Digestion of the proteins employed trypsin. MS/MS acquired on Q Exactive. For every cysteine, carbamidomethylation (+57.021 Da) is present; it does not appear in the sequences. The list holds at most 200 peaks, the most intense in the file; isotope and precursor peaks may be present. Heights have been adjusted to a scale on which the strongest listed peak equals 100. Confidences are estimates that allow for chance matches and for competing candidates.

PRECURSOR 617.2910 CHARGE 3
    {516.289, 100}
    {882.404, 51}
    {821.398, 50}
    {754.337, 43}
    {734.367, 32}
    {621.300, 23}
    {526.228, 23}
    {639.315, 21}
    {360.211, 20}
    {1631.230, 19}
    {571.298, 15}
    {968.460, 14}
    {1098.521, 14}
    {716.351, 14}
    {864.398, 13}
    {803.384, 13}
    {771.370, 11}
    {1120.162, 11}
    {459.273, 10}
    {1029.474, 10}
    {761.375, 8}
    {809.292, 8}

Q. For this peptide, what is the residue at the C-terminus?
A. R, arginine.

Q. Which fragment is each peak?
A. y4 = 459.273; y5 = 516.289; y6 = 734.367; y7 = 821.398; y8 = 968.460; b5 = 526.228; b6 = 639.315; b7 = 754.337; b8 = 882.404; b9 = 1029.474; y7-H2O = 803.384; b6-H2O = 621.300; b8-H2O = 864.398

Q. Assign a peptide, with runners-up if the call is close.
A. HETASIDQFSW(+31.99)GVANR
Posterior probability: 0.90